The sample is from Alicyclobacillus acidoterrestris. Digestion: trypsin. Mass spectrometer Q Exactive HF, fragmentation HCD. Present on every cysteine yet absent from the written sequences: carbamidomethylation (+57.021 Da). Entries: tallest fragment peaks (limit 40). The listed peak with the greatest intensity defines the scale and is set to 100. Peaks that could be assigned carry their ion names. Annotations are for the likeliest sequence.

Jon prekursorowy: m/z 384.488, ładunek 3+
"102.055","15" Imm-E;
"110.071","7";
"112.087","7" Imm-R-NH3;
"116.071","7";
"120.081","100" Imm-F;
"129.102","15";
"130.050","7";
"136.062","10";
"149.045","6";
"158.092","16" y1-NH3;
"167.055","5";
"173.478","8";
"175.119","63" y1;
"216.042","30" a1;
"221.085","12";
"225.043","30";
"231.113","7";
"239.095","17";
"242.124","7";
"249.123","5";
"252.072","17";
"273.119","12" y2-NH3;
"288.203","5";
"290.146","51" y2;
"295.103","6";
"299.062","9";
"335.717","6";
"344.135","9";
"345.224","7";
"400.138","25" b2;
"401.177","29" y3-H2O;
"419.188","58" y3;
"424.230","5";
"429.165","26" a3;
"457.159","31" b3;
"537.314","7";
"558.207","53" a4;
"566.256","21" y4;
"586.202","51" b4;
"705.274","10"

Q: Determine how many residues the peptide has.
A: Its length is 8 residues.

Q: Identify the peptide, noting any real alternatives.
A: Y[Phospho]RGEFEDR 0.99